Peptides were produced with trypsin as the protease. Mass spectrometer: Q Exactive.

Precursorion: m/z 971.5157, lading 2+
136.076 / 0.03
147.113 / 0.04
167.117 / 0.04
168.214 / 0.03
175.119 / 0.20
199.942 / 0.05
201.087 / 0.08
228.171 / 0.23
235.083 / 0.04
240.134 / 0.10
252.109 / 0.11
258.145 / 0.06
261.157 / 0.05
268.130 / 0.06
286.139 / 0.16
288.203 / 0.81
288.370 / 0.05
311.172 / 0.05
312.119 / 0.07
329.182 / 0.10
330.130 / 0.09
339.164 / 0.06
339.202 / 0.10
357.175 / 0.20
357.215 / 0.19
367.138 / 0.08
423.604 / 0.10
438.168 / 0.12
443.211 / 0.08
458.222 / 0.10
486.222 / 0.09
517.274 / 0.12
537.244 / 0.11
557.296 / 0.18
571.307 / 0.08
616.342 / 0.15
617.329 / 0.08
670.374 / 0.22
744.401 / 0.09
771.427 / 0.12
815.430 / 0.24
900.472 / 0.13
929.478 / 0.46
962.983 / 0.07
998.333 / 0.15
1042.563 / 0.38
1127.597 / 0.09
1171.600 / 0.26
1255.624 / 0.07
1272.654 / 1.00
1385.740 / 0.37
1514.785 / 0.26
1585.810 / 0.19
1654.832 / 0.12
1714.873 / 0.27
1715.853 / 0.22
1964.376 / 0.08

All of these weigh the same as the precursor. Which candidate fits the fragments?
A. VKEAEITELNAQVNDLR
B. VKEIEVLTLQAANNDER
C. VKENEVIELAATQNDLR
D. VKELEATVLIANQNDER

A, i.e. VKEAEITELNAQVNDLR. Per candidate, the matched b and y ions number 22 for A, 5 for B, 8 for C and 9 for D.

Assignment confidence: very high
Assignments:
y11 1272.654
y2 288.203
y8 929.478
y9 1042.563
y12 1385.740
y15 1714.873
y10 1171.600
y13 1514.785
y7 815.430
b2 228.171
b6 670.374
int. ELN 357.175
y1 175.119
b3 357.215
y14 1585.810
b5 557.296
y5 616.342
b8 900.472
y4 517.274
b7 771.427
b15 1654.832
b3-H2O 339.202
int. KE-H2O 240.134
int. KEA 329.182
int. KEAE 458.222
y6 744.401
int. EAE 330.130
b10 1127.597
int. EAEI 443.211
int. EA 201.087
int. EAE-H2O 312.119
y11-NH3 1255.624
int. KE 258.145
int. KEA-H2O 311.172